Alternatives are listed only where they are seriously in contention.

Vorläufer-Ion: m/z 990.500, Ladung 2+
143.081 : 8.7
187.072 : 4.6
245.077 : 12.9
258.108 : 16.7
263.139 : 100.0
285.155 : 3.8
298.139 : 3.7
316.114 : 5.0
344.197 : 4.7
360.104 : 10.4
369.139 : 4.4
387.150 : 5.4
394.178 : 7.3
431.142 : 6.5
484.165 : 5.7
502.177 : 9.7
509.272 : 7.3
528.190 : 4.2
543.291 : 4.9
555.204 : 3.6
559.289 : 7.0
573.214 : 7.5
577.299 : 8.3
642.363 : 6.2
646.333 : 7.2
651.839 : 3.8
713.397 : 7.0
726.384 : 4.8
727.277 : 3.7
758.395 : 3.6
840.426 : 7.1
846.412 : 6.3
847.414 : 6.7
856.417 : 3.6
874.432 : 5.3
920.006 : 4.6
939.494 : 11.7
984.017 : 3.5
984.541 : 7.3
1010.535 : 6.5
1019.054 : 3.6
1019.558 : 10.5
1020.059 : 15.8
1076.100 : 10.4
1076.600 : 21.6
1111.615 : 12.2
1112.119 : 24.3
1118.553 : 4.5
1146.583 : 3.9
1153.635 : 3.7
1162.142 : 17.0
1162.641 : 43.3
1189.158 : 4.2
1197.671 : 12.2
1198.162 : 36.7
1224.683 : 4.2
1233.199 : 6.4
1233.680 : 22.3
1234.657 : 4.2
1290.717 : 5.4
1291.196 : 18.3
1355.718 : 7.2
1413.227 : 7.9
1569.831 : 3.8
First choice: FTLSQPEAPFLANVAMPF, 90%
Molecular formula: C94H138N20O25S | Matched intensity: 24% | Bonds covered: 5 of 17 | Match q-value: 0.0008 | From protein: Extracellular solute-binding protein, family 5 (Pden_1671, A1B2M4) | Taxon: Paracoccus denitrificans | Observed mass: 1978.985 Da | Specificity: one end was not made by the enzyme | Order not fixed by the main ion series: F1-Q5, P6-A8, P9-F10, L11-A15, P17-F18
Fragment matches: {"y2": 263.14, "y3": 394.18, "b5": 577.30, "b8": 874.43, "b10": 1118.55, "b3-H2O": 344.20, "b5-H2O": 559.29, "b8-H2O": 856.42, "internal ANV": 285.16, "internal PEA": 298.14, "internal PFLAN": 543.29, "internal PFLANV": 642.36}

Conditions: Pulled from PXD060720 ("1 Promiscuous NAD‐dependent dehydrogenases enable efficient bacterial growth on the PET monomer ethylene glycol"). The sample originates from Paracoccus denitrificans SD1. Conditions of this sample: material: cells. Protease used: trypsin. Acquisition details: instrument Orbitrap Exploris 480, fragmentation HCD.